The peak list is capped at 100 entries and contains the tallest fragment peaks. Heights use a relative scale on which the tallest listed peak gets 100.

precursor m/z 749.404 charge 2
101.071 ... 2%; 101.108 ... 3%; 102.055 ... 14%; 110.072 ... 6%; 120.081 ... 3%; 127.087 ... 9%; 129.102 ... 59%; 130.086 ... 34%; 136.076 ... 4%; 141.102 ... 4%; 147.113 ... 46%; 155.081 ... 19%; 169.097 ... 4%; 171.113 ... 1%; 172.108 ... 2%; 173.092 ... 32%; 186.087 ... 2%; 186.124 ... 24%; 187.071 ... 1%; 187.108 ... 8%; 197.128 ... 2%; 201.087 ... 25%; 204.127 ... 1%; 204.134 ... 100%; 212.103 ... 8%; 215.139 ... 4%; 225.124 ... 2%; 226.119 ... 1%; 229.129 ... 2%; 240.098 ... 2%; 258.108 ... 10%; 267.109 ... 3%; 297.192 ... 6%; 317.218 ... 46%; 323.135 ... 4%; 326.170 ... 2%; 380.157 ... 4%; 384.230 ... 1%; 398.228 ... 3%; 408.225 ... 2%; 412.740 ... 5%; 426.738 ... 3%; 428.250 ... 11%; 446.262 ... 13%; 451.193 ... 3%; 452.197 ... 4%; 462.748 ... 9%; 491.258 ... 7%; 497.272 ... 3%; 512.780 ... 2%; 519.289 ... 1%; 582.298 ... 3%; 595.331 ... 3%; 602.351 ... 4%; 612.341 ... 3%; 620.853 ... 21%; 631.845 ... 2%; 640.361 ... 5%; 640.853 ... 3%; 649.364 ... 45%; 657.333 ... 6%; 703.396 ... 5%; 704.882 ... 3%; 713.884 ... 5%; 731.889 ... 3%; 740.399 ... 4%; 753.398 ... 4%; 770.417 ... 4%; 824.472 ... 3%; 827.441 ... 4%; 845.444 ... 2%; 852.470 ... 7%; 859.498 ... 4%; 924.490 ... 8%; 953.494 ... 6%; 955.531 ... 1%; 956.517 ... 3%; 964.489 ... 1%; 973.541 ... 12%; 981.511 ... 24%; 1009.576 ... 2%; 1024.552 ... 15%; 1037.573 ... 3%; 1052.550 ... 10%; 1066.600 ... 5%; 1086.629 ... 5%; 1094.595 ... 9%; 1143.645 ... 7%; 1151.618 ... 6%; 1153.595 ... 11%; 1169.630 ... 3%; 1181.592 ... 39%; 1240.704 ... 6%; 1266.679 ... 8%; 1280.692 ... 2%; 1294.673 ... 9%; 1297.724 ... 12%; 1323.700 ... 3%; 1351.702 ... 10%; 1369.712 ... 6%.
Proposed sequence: AEGPGLNRTGVELGK
Confidence: very high
Could also be: n/a
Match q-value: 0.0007
Organism: Mus musculus
Residues whose order the peaks leave open: G10-V11
Fragment ions: 101.108 = immonium K, 102.055 = immonium E, 127.087 = int(GP-CO), 129.102 = y1-H2O, 130.086 = y1-NH3, 147.113 = y1, 155.081 = int(GP), 171.113 = int(GL), 173.092 = a2, 186.124 = y2-H2O, 187.071 = int(EG), 187.108 = y2-NH3, 201.087 = b2, 204.134 = y2, 212.103 = int(GPG), 240.098 = b3-H2O, 258.108 = b3, 317.218 = y3, 428.250 = y4-H2O, 446.262 = y4, 582.298 = b12-H2O++, 602.351 = y6, 612.341 = y12-NH3++, 620.853 = y12++, 640.361 = y13-H2O++, 640.853 = y13-NH3++, 649.364 = y13++, 703.396 = y7, 704.882 = y14-H2O++, 713.884 = y14++, 740.399 = p-H2O++, 859.498 = y8, 955.531 = y9-H2O, 956.517 = y9-NH3, 973.541 = y9, 1024.552 = a11, 1052.550 = b11, 1086.629 = y10, 1143.645 = y11, 1153.595 = a12, 1181.592 = b12, 1240.704 = y12, 1266.679 = a13, 1280.692 = y13-NH3, 1294.673 = b13, 1297.724 = y13, 1323.700 = a14, 1351.702 = b14

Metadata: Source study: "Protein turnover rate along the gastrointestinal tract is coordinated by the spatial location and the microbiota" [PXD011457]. The sample is from Mus musculus. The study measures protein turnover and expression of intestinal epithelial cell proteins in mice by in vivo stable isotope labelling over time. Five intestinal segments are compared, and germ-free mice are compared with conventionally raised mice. The sample: treatment: germ-free. Proteolysis was carried out with trypsin. The technique used to fragment the peptides was HCD.